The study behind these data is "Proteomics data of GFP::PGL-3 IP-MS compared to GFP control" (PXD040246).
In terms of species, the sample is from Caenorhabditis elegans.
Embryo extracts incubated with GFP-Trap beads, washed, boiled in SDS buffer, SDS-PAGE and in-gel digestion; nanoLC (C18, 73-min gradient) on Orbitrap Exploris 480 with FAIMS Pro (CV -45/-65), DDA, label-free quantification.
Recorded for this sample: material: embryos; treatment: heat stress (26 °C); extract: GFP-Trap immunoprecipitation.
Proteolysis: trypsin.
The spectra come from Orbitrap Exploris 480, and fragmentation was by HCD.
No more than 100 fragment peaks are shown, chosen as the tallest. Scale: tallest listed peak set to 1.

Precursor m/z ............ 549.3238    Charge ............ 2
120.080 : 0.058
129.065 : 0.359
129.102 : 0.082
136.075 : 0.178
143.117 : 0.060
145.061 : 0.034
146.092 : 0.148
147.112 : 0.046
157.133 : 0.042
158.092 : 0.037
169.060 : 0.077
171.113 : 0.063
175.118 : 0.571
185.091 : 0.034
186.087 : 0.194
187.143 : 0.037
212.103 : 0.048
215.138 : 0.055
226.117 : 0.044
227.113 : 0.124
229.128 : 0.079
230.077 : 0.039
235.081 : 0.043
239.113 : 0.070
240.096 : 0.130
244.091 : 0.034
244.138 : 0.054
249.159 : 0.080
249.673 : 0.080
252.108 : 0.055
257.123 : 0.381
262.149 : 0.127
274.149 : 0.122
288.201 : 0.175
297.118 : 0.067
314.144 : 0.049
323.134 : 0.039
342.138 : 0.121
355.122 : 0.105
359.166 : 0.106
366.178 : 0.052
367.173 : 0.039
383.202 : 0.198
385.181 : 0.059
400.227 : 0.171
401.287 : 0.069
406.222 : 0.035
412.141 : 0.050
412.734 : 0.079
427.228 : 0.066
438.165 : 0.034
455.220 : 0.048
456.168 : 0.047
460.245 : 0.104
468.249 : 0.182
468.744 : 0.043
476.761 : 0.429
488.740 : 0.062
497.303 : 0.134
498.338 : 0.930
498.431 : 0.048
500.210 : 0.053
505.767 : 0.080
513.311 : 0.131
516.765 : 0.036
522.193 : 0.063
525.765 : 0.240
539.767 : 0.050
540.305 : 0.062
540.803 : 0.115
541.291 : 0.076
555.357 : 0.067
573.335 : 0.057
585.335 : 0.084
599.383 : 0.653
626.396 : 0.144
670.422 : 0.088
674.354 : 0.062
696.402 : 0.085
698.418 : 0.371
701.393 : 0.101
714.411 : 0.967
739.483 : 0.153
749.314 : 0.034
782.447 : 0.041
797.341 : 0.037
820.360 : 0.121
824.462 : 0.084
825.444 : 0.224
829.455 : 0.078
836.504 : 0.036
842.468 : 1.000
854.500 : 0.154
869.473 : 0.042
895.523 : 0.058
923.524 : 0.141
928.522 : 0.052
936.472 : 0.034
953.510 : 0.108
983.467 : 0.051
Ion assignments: y1 +R 175.12; y3 +PQ 400.23; y4 +I 513.31; y5 +I 626.40; y6 +I 739.48; y7 +D 854.50; b2 +SR 244.14; b3 +D 359.17; b5 +II 585.34; b6 +I 698.42; b8 +PQ 923.52; y1-NH3 158.09; y3-NH3 383.20; y7-H2O 836.50; b2-NH3 227.11; b3-NH3 342.14; b4-NH3 455.22; a6 670.42; precursor-NH3++ 540.80
Sequence: SRDIIIPQR
Probability correct: 99%
Also possible: n/a
PTMs: none
Molecular formula: C47H84N16O14
Calculated mass: 1096.6353 Da
Precursor error: -2.0 ppm
Intensity explained: 22%
Protein: K Homology domain-containing protein (vgln-1, Q17832)
Residues whose order the peaks leave open: S1-R2, P7-Q8